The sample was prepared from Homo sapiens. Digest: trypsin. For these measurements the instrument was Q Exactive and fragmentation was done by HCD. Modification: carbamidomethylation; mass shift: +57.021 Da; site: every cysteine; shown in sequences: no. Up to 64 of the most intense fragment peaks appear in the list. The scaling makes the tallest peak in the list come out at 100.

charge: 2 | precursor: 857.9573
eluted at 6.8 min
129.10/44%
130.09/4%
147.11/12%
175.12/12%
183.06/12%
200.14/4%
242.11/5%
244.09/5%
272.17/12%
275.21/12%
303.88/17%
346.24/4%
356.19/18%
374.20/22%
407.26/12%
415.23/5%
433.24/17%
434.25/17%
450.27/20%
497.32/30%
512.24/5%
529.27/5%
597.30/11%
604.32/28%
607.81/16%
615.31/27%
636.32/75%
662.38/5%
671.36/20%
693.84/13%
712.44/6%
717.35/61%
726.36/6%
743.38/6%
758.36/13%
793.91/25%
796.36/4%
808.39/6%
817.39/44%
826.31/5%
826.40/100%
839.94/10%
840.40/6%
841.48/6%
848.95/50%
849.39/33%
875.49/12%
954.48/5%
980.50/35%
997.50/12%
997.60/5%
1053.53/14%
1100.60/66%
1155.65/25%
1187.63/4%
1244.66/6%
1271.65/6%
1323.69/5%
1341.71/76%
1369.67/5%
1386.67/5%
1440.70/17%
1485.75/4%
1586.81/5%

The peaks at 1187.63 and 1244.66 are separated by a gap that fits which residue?
Delta = 57.03; match: glycine (G) (residue mass 57.02).

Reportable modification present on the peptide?
No, there is none to report.

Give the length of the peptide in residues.
19 residues.

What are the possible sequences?
1. KTGSPGSPGAGGVQSTAKK | 0.99

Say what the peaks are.
y1 (147.11) | y2 (275.21) | y3 (346.24) | y6 (662.38) | y9 (875.49) | y12 (1100.60) | y13 (1187.63) | y14 (1244.66) | y15 (1341.71) | y15^2 (671.36) | y17 (1485.75) | y17^2 (743.38) | y18 (1586.81) | y18^2 (793.91) | b4 (374.20) | b7 (615.31) | b13 (1053.53) | b16 (1369.67) | b17 (1440.70) | y1-H2O (129.10) | y1-NH3 (130.09) | y15-H2O (1323.69) | b4-H2O (356.19) | b7-H2O (597.30) | parent-H2O^2 (848.95) | GSP internal (242.11)
Apparently also in the isolation window: EAEDGPM(+15.99)EESKPKPR (2+, m/z 858.40): y1 (175.12) | y2 (272.17) | y4 (497.32) | y6 (712.44) | y7 (841.48) | y12 (1386.67)